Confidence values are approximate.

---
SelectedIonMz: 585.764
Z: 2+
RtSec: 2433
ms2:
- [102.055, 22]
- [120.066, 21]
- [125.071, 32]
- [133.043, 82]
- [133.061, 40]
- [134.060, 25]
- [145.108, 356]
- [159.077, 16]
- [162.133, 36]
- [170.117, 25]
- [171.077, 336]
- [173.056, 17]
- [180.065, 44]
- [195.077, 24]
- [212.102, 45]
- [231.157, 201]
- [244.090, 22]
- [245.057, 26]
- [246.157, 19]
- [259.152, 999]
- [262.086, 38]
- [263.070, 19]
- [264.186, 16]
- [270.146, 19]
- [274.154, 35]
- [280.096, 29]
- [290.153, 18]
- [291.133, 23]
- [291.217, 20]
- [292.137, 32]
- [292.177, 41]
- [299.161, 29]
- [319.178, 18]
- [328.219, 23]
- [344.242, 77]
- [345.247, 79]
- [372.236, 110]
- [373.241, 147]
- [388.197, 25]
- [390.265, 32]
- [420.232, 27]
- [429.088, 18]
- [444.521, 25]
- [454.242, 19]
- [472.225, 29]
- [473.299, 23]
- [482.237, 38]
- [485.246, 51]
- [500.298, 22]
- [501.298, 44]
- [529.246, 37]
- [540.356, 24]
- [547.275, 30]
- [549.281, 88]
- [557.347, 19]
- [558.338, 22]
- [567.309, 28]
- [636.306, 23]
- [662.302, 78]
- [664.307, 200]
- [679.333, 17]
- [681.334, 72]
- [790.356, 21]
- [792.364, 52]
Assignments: y1 +T at 120.07, y2 +C[Carbamidomethyl] at 280.10, b1 +[iTRAQ4plex]-F at 292.18, b2 +Q at 420.23, b3 +E at 549.28, b4 +D at 664.31, b5 +Q at 792.36, y1-H2O at 102.06, y2-H2O at 262.09, a1 at 264.19, immonium C(cam) at 133.04, whole tag at 145.11
Peptide: [iTRAQ4plex]-FQEDQVC[Carbamidomethyl]T
Estimated confidence: high, 90%
Next best: none found
Modified residues: an iTRAQ 4-plex tag on the N-terminus and carbamidomethylation on C7
Theoretical neutral mass: 1169.5145 Da
Cleavages seen: 7 of 7
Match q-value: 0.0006
From protein: Zinc-regulated GTPase metalloprotein activator 1A (ZNG1A, Q9BRT8)
Organism: Homo sapiens
Neutral mass: 1169.513 Da
Residues whose order the peaks leave open: none

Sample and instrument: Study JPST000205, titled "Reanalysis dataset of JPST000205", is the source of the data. The sample was prepared from Homo sapiens. Recorded for this sample: strain: HCT116; material: cells; health: colorectal cancer; itraq mix: metastatic clone (116, 117) vs non-metastatic parent clone (114, 115). Digestion was done with trypsin. For these measurements the instrument was LTQ Orbitrap Velos.